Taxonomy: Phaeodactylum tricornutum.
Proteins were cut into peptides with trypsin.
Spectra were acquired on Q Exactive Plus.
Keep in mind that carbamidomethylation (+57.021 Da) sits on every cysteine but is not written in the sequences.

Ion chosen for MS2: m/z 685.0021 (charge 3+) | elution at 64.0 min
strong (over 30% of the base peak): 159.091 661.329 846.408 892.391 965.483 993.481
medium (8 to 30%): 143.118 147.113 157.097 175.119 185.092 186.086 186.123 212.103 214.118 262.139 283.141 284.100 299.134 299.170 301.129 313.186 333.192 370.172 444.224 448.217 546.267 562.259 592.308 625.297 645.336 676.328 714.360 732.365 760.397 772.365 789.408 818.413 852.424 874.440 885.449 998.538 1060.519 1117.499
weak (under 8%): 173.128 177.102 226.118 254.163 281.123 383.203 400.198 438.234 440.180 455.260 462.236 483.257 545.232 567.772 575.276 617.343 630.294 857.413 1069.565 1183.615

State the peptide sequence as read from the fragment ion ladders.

Precursor at m/z 685.0021 and 3+, hence neutral mass 2051.984 Da.

For the y series, read from the C-terminus and start from water plus a proton (19.018):
y1 147.113: +128.095 = K
y2 262.139: +115.026 = D
y3 448.217: +186.078 = W
y4 562.259: +114.042 = N
y5 661.329: +99.070 = V
y6 760.397: +99.068 = V
y7 874.440: +114.043 = N
y8 1060.519: +186.079 = W
MH+ - last y ion: 992.47 = a stretch of undetermined residues

The b ladder begins at 1.007 (a proton) and is read from the N-terminus:
b2 254.163: +253.156 = a gap (could be P + R, in either order)
b3 383.203: +129.040 = E
b4 546.267: +163.064 = Y
b5 645.336: +99.069 = V
b6 732.365: +87.029 = S
b7 846.408: +114.043 = N
b8 993.481: +147.073 = F

Result: <gap 253.156>EYVSNFWNVVNWDK, incomplete where a mass is shown.

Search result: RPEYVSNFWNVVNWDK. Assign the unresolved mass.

RP accounts for the 253.156 gap (calc. 253.154).
Total: 2051.985 Da calculated, 2051.984 Da from the precursor.

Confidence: secure, 99%
Ion assignments: 159.091 W immonium, 846.408 b7, 993.481 b8, 965.483 a8, 661.329 y5, 874.440 y7, 562.259 y4, 147.113 y1, 448.217 y3, 546.267 b4, 645.336 b5, 262.139 y2, 760.397 y6, 214.118 internal-NV, 301.129 internal-WN, 1060.519 y8, 186.123 internal-NV-28, 818.413 a7, 313.186 internal-NVV, 732.365 b6, 714.360 b6-18, 857.413 y7-17, 545.232 y4-17, 254.163 b2, 617.343 a5, 383.203 b3, 400.198 internal-WNV